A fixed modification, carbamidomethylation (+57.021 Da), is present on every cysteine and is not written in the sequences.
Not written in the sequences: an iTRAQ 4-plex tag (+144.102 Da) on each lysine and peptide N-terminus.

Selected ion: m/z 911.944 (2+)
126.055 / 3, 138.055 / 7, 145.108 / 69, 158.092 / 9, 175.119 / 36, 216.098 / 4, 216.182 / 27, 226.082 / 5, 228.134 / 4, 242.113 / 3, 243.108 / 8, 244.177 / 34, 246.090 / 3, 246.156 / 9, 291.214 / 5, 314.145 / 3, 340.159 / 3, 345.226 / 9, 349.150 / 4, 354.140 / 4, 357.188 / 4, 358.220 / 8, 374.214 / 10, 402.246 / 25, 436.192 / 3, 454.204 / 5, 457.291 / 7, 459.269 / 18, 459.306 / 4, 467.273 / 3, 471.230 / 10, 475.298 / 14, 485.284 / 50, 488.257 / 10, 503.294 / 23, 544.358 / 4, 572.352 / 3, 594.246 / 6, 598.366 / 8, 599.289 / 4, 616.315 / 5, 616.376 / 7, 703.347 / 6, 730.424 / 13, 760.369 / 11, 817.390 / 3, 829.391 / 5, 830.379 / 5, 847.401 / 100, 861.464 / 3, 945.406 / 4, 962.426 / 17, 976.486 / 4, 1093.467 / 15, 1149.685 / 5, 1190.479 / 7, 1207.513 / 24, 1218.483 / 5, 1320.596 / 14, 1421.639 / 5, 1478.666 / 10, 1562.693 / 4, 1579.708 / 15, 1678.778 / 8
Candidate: VTGTLNMDSGSQNQAR, confident
Modifications: only the fixed ones; Chemical formula: C69[13C]3H123N24[15N]O28S; Calculated monoisotopic mass: 1821.8761 Da; Share of listed intensity explained: 85%; Bonds covered: 15 of 15; From protein: SPATA31 subfamily H member 1 (Spata31h1, A0A1W2P6U8); Location: 501-516; Observed mass: 1821.873 Da
Assigned peaks: 847.401 [y_8+], 145.108 [whole tag], 485.284 [b_4-H2O+], 175.119 [y_1+], 244.177 [b_1+], 216.182 [a_1+], 402.246 [b_3+], 1207.513 [y_11+], 503.294 [b_4+], 962.426 [y_9+], 1579.708 [y_15+], 1093.467 [y_10+], 1320.596 [y_12+], 475.298 [a_4+], 730.424 [b_6+], 760.369 [y_7+], 1478.666 [y_14+], 471.230 [y_4-NH3+], 488.257 [y_4+], 374.214 [y_3+], 345.226 [b_2+], 246.156 [y_2+], 158.092 [y_1-NH3+], 243.108 [int QN], 598.366 [b_5-H2O+], 1190.479 [y_11-NH3+], 616.376 [b_5+], 703.347 [y_6+], 1421.639 [y_13+], 829.391 [y_8-H2O+], 830.379 [y_8-NH3+], 616.315 [y_5+], 945.406 [y_9-NH3+], 1562.693 [y_15-NH3+], 976.486 [b_8+], 357.188 [y_3-NH3+], 216.098 [int SQ], 228.134 [int LN], 599.289 [y_5-NH3+], 314.145 [int NQA], 861.464 [b_7+], 246.090 [int NM]

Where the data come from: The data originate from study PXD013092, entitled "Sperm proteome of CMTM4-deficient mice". Derived from Mus musculus. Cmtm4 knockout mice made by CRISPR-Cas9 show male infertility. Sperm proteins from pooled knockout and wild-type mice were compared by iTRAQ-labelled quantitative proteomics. The sample: material: sperm; itraq mix: Cmtm4 knockout and wild type. Protease for the digest: trypsin. The peptides were measured on Q Exactive.